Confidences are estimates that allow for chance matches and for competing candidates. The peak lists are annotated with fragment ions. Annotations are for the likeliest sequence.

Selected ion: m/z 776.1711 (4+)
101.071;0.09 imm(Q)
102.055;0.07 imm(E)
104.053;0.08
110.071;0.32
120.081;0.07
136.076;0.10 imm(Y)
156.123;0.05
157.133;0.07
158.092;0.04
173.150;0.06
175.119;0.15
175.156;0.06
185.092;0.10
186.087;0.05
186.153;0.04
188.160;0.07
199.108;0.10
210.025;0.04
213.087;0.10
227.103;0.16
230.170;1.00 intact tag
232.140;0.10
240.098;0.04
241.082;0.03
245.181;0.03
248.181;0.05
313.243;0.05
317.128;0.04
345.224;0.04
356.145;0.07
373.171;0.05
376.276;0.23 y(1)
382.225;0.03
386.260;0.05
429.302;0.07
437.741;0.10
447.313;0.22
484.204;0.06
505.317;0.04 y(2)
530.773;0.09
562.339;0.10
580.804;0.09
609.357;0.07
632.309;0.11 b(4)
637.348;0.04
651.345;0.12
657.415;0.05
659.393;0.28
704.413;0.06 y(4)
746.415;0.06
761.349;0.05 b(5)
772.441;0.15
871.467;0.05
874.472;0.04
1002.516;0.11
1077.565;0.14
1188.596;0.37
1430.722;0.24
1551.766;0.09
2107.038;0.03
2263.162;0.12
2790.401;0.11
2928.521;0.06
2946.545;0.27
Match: [TMT6plex]-GTEDEVEK[TMT6plex]YSESVK[TMT6plex]EAQEK[TMT6plex]
Estimated confidence: 90%
Also possible: none
PTMs: a TMT 6/10/11-plex tag on the N-terminus, a TMT 6/10/11-plex tag on K8, a TMT 6/10/11-plex tag on K14 and a TMT 6/10/11-plex tag on K19 | Chemical formula: C123[13C]16H225N27[15N]4O47 | Calculated monoisotopic mass: 3100.6587 Da | Mass error: -1.1 ppm | Backbone bonds with an ion: 5 of 18 | Protein: Tropomyosin beta chain (TPM2, P07951) | Protein positions: 52-70 | Organism: Homo sapiens | Order not shown by the fragments: G1-D4, V6-E15, A16-Q17

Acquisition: Sample source (organism): Homo sapiens. Sample details: material: esophageal biopsy; multiplexed: Barrett's esophagus, paired adjacent normal and non-Barrett's control biopsies. Digestion of the proteins employed trypsin. Measured on Q Exactive HF-X. Fragments with a clear isotope pattern were recalculated as singly charged ions.